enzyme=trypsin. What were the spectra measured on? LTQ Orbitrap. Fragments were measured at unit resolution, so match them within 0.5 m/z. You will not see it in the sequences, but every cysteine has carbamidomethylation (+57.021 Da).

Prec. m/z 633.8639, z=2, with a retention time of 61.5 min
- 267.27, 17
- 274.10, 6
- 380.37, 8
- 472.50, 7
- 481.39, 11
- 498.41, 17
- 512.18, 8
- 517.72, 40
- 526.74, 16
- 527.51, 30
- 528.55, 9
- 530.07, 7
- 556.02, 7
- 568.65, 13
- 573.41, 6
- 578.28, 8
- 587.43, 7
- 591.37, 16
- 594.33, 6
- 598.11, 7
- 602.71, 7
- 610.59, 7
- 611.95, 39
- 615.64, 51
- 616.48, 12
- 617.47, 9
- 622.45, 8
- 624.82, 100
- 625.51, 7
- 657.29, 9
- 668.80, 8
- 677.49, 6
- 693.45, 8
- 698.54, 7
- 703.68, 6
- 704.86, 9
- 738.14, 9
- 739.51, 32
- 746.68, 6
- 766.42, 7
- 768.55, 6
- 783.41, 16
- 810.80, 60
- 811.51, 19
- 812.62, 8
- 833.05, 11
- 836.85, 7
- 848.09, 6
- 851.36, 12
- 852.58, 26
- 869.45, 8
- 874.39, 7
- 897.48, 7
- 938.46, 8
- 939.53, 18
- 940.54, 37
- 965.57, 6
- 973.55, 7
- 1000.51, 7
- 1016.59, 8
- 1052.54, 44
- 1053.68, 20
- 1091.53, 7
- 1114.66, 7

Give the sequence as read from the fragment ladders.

The precursor's neutral mass is 1265.713 Da, given m/z 633.8639 and charge 2+.

y-ion ladder, read starting at the C-terminus, from H2O plus a proton (19.018):
y2 267.27: +248.25 = possibly F + T, or M(+15.99) + T (order not shown)
y3 380.37: +113.10 = L/I
y4 481.39: +101.02 = T
y6 739.51: +258.12 = perhaps E + E
y7 852.58: +113.07 = L/I
y8 965.57: +112.99 = L/I
y9 1052.54: +86.97 = S
Step from the last y ion to MH+: 214.18 = possibly D + V, or L/I + T (order not shown)

The b series is read from the N-terminus and starts from a proton (1.007):
b ion 1000.51: +999.50 = residues left unassigned
b ion 1114.66: +114.15 = N
From: last b ion; to: whole peptide (MH+ - H2O); difference: 134.05 = residues left unassigned

Partial sequence: {214.18}SLL{258.12}TLN{134.05}. L stands for leucine or isoleucine, which have the same mass.

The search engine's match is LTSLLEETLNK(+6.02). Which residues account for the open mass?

- LT: calculated 214.132, observed 214.18
- EE: calculated 258.085, observed 258.12
- K(+6.02): calculated 134.115, observed 134.05
The peptide's calculated mass is 1265.717 Da.

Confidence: almost certain, 99%
What each peak is: y2 at 267.27, y3 at 380.37, y4 at 481.39, y6 at 739.51, y7 at 852.58, y8 at 965.57, y9 at 1052.54, b9 at 1000.51, b10 at 1114.66, b7-H2O at 768.55, b8-H2O at 869.45, precursor-H2O²⁺ at 624.82, y9+i at 1053.68